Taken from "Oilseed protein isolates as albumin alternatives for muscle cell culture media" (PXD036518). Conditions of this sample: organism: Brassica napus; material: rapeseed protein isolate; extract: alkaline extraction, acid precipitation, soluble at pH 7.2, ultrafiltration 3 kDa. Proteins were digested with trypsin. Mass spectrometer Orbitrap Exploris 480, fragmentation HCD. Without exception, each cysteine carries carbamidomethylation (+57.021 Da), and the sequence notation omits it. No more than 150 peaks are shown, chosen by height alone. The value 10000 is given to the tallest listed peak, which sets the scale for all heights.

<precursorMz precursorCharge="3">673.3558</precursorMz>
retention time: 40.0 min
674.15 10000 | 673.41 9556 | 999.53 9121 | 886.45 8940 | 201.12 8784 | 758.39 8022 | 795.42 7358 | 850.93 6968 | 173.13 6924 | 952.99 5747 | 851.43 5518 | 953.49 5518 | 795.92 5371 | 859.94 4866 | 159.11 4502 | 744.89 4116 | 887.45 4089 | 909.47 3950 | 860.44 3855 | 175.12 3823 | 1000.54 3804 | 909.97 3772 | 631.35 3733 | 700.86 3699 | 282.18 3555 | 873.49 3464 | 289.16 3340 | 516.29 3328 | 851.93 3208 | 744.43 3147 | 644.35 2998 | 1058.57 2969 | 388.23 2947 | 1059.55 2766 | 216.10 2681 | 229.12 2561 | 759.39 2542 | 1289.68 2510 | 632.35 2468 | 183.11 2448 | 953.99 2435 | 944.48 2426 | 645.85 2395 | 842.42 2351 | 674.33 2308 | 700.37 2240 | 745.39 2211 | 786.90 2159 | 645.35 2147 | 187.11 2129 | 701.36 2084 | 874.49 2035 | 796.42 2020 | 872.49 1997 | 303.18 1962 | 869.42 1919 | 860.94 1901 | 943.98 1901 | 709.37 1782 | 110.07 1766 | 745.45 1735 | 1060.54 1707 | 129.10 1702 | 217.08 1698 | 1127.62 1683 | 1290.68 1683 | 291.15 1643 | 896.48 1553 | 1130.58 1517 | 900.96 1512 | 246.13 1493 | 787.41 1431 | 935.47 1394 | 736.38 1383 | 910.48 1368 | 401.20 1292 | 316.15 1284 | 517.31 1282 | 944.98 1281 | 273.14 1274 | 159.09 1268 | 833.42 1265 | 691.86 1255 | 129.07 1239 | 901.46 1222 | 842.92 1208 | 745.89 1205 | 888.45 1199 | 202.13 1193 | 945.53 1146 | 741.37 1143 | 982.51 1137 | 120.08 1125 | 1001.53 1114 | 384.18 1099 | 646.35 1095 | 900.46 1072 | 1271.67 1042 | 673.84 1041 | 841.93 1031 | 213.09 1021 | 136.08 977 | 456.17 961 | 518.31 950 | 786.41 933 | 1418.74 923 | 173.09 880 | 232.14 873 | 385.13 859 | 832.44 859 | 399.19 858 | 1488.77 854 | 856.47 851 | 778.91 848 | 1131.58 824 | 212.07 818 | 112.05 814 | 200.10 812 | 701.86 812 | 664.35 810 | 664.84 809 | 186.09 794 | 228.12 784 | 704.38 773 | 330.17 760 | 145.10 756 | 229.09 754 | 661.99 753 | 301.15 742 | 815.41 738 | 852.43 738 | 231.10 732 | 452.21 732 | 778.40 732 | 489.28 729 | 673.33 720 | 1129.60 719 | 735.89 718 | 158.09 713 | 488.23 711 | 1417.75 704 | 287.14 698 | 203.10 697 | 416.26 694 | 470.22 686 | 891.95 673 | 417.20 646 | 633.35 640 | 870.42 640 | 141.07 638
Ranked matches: none found
Neutral mass: 2017.046 Da